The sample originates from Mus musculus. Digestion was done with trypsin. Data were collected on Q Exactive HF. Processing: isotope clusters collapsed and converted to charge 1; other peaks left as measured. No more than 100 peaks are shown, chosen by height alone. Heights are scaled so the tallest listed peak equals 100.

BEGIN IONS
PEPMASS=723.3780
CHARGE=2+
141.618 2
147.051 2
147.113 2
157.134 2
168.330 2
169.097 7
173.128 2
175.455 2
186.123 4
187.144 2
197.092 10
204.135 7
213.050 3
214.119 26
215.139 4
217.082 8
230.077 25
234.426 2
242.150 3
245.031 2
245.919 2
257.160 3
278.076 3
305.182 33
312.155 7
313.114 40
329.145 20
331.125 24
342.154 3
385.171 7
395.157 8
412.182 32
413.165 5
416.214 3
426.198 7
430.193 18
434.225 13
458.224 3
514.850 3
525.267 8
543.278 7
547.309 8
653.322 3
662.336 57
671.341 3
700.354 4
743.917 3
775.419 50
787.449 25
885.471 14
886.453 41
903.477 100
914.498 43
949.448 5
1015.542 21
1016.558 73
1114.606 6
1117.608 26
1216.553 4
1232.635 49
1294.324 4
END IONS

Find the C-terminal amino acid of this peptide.
Lysine, i.e. K.

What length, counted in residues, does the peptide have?
Residue count: 13.

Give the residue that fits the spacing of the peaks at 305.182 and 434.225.
For a gap of 129.043, the match is glutamate (E), with residue mass 129.043.

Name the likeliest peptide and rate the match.
- VNDTIQIDLETGK [0.99]

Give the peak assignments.
147.11 (y(1)); 186.12 (a(2)); 187.14 (internal TI-CO); 197.09 (b(2)-NH3); 204.14 (y(2)); 214.12 (b(2)); 215.14 (internal TI); 217.08 (internal DT); 230.08 (internal ND); 242.15 (internal IQ); 305.18 (y(3)); 313.11 (internal NDT-H2O); 329.15 (b(3)); 331.13 (internal NDT); 412.18 (b(4)-H2O); 413.17 (b(4)-NH3); 416.21 (y(4)-H2O); 430.19 (b(4)); 434.23 (y(4)); 458.22 (internal DTIQ); 525.27 (b(5)-H2O); 543.28 (b(5)); 547.31 (y(5)); 653.32 (b(6)-H2O); 662.34 (y(6)); 671.34 (b(6)); 775.42 (y(7)); 885.47 (y(8)-H2O); 886.45 (y(8)-NH3); 903.48 (y(8)); 1016.56 (y(9)); 1117.61 (y(10)); 1232.64 (y(11))

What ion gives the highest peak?
The ion y(8) gives the peak at m/z 903.477; it corresponds to the last 8 residues (QIDLETGK), charge 1+.